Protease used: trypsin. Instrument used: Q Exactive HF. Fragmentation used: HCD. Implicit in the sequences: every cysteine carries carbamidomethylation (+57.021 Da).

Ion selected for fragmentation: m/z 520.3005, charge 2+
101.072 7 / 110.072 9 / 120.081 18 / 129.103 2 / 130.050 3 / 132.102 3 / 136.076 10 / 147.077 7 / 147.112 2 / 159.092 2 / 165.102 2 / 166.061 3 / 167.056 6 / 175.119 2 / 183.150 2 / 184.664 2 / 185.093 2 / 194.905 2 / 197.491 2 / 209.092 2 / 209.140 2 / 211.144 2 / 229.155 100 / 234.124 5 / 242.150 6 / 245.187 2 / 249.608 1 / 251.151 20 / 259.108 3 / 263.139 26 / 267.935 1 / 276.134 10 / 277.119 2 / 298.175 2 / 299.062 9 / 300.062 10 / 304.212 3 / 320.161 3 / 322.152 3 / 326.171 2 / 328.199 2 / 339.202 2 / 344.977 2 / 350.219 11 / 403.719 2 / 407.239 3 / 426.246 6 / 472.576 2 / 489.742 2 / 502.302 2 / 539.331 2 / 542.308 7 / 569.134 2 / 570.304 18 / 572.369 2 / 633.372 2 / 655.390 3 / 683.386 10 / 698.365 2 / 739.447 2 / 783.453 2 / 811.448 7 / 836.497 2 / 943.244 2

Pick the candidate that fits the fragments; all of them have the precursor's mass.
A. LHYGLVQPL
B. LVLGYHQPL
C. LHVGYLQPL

Option C, LHVGYLQPL.

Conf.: 99%
Fragment ions: 101.072 = Imm-Q, 110.072 = Imm-H, 132.102 = y1, 136.076 = Imm-Y, 211.144 = y2-18, 229.155 = y2, 242.150 = LQ internal, 251.151 = b2, 320.161 = VGY internal, 339.202 = y3-18, 350.219 = b3, 407.239 = b4, 542.308 = a5, 570.304 = b5, 655.390 = a6, 683.386 = b6, 783.453 = a7, 811.448 = b7